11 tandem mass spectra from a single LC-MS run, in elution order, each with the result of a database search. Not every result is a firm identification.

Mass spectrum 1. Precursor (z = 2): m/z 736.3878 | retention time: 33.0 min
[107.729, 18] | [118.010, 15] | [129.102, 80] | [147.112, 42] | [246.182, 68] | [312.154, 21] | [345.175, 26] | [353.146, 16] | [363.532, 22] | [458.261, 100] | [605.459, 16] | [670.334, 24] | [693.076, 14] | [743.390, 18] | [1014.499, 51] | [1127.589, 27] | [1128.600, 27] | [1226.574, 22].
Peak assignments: y1 = 147.112; y2 = 246.182; y4 = 458.261; y7 = 743.390; y11 = 1127.589; b3 = 345.175; b10 = 1014.499; b12 = 1226.574; y1-H2O = 129.102; internal PDV = 312.154; y11 isotope = 1128.600
Possible identities:
  KTDPSSLGIDPDVK 0.90
Mods: none
Precursor error: +3.0 ppm
Protein's organism: Aspergillus brasiliensis
Precursor neutral mass: 1470.761 Da
Order taken from the database: K1-D3, P4-L7, G8-D10, P11-D12

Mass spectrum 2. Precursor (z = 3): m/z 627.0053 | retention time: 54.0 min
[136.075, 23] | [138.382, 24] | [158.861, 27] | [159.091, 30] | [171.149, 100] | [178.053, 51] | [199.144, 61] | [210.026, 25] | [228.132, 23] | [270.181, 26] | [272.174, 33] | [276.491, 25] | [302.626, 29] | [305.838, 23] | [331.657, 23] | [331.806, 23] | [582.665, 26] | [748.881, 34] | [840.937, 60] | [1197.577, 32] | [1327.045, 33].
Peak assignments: y9 = 1197.577; y11^2+ = 748.881; y13^2+ = 840.937; b2 = 199.144; b3 = 270.181; a2 = 171.149; W immonium = 159.091
Possible identities:
  VVAIWIEELREHEQK 0.90
Mods: none
Precursor error: -3.1 ppm
Protein's organism: Aspergillus brasiliensis
Precursor neutral mass: 1877.994 Da
Order taken from the database: W5-I6, E7-K15

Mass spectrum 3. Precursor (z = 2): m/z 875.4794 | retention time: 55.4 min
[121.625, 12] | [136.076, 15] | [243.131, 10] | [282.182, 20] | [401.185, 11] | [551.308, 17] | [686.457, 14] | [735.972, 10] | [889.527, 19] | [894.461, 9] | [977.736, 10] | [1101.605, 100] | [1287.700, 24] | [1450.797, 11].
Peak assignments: y7 = 889.527; y9 = 1101.605; y9^2+ = 551.308; y11 = 1287.700; b3-H2O = 282.182; Y immonium = 136.076
Possible identities:
  LSVYSVPDLQRPTFK 0.90
Mods: none
Precursor error: -1.1 ppm
Protein's organism: Aspergillus brasiliensis
Precursor neutral mass: 1748.944 Da
Order taken from the database: L1-Y4, S5-V6, P7-D8, L9-K15

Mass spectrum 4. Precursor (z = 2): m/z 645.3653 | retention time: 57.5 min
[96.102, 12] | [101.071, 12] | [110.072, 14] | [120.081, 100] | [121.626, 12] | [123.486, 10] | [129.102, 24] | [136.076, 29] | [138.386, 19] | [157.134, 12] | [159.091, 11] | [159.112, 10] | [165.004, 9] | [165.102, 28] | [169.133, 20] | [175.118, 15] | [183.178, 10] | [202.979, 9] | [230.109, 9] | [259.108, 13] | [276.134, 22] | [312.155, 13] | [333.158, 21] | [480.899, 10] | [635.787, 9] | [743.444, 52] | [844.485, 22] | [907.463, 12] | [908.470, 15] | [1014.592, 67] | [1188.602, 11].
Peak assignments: y1 = 175.118; y7 = 743.444; y8 = 844.485; y10 = 1014.592; b2 = 276.134; b3 = 333.158; b2-NH3 = 259.108; Q immonium = 101.071; F immonium = 120.081
Possible identities:
  FQGLTPLGTSLR 0.90
Mods: none
Precursor error: +1.6 ppm
Protein's organism: Aspergillus brasiliensis
Precursor neutral mass: 1288.716 Da
Order taken from the database: F1-Q2, P6-L11

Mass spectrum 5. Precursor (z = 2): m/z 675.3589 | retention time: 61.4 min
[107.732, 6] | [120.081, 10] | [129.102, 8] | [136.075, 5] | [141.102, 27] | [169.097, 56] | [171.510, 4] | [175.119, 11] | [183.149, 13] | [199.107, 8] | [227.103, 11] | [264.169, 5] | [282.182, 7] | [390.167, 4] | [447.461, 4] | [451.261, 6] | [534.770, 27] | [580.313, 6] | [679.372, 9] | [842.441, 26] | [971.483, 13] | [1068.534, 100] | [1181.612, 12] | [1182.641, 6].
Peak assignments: y1 = 175.119; y3 = 451.261; y4 = 580.313; y5 = 679.372; y6 = 842.441; y7 = 971.483; y8 = 1068.534; y8^2+ = 534.770; y9 = 1181.612; b2 = 169.097; b3 = 282.182; b3-H2O = 264.169; a2 = 141.102; internal PE-CO = 199.107; internal PE = 227.103; internal PEY = 390.167; Y immonium = 136.075
Possible identities:
  APLPEYVEYIR 0.99
Mods: none
Precursor error: +0.4 ppm
Protein's organism: Aspergillus brasiliensis
Precursor neutral mass: 1348.703 Da
Order taken from the database: A1-P2, Y9-I10

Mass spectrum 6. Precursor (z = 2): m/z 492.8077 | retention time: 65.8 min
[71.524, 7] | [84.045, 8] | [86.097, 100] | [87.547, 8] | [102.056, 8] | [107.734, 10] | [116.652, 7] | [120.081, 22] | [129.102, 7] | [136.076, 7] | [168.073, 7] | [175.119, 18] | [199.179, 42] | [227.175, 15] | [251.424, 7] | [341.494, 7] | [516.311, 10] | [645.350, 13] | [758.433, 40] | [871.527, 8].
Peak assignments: y1 = 175.119; y4 = 516.311; y5 = 645.350; y6 = 758.433; y7 = 871.527; b2 = 227.175; a2 = 199.179; E-H2O immonium = 84.045; L/I immonium = 86.097; E immonium = 102.056
Possible identities:
  LILEELVR 0.99
Mods: none
Precursor error: -0.7 ppm
Protein's organism: Aspergillus brasiliensis
Precursor neutral mass: 983.601 Da
Order taken from the database: E5-V7

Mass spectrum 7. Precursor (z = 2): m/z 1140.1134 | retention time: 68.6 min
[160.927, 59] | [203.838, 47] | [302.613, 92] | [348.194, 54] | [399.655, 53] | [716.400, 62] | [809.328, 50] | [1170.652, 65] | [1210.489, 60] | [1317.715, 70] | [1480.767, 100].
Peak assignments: y7 = 716.400; y13 = 1170.652; y14 = 1317.715; y15 = 1480.767
Possible identities:
  GVGTGLADKYFGGVAGIGISANVR 0.60
Precursor neutral mass: 2278.212 Da

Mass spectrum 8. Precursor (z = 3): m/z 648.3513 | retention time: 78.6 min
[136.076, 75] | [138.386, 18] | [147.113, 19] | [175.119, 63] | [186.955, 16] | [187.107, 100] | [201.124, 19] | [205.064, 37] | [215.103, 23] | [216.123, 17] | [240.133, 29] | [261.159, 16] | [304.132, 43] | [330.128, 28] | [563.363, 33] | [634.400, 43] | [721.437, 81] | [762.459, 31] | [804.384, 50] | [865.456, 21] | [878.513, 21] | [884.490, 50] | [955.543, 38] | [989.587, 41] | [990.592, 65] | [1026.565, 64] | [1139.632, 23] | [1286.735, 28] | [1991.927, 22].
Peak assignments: y1 = 175.119; y4 = 563.363; y5 = 634.400; y6 = 721.437; y7 = 884.490; y8 = 955.543; y9 = 1026.565; y11 = 1286.735; b2 = 215.103; b3 = 330.128; b7 = 804.384; a2 = 187.107; internal FI = 261.159; Y immonium = 136.076
Possible identities:
  DVDAQKFIAAYSAFLKR 0.99
Mods: none
Precursor error: +0.4 ppm
Protein's organism: Aspergillus brasiliensis
Precursor neutral mass: 1942.032 Da
Order taken from the database: D1-V2, A4-K6, F14-K16

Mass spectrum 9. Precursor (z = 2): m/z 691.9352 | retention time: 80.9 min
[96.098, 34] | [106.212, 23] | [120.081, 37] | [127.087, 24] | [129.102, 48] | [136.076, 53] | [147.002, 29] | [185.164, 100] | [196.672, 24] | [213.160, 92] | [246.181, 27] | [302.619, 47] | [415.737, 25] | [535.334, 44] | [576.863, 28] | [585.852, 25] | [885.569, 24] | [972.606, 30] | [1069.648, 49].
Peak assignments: y2 = 246.181; y8 = 885.569; y9 = 972.606; y10 = 1069.648; y10^2+ = 535.334; y11^2+ = 585.852; b2 = 213.160; y1-H2O = 129.102; y11-H2O^2+ = 576.863; a2 = 185.164
Possible identities:
  VITPSSLVQLVVK 0.90
Mods: none
Precursor error: +1.0 ppm
Protein's organism: Aspergillus brasiliensis
Precursor neutral mass: 1381.856 Da
Order taken from the database: V1-I2, S6-V11, V12-K13

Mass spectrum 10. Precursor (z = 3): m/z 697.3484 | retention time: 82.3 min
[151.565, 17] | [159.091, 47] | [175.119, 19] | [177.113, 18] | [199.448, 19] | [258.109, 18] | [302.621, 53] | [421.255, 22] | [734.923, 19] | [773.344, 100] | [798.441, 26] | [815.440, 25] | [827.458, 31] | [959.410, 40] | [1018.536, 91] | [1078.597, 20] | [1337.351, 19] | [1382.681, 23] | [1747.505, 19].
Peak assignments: y1 = 175.119; y3 = 421.255; y6 = 798.441; y8 = 1018.536; b7 = 773.344; b8 = 959.410; W immonium = 159.091
Possible identities:
  TRDEGVDWLGYTYLFVR 0.90
Mods: none
Precursor error: -1.7 ppm
Protein's organism: Aspergillus brasiliensis
Precursor neutral mass: 2089.023 Da
Order taken from the database: T1-D7, G10-Y11, T12-L14, F15-V16

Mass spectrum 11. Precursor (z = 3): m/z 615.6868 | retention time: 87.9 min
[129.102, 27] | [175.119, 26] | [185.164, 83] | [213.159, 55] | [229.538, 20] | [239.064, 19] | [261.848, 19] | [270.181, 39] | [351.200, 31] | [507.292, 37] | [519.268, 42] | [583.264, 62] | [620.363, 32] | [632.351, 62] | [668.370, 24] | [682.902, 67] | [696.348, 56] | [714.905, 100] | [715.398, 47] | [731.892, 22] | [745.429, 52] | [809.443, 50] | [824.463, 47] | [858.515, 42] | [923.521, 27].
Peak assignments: y1 = 175.119; y4 = 583.264; y5 = 696.348; y6 = 809.443; y13^2+ = 714.905; b2 = 213.159; b3 = 270.181; b7 = 668.370; b9 = 824.463; b10 = 923.521; y4-CH4SO = 519.268; y5-CH4SO = 632.351; y6-CH4SO = 745.429; y7-CH4SO = 858.515; y13-CH4SO^2+ = 682.902; a2 = 185.164; internal PPGV = 351.200; internal PPGVGV = 507.292
Possible identities:
  VLGFPPGVGVLLLM[Oxidation]FNR 0.99
Mods: oxidation on M14
Precursor error: +0.2 ppm
Protein's organism: Aspergillus brasiliensis
Precursor neutral mass: 1844.039 Da
Order taken from the database: V1-L2, P5-G7, V8-G9, M14-N16

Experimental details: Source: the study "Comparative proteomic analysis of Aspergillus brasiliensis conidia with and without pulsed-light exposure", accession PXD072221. Species sampled: Aspergillus brasiliensis CBS 101740. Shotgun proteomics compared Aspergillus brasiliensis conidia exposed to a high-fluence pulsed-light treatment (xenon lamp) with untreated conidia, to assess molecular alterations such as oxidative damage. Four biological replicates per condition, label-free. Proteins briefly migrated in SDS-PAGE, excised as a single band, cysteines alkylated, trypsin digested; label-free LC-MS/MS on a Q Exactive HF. Sample details: strain: CBS 101740; material: conidia; treatment: untreated control; dose: 0 J/cm2. Protease: trypsin. MS instrument: Q Exactive HF.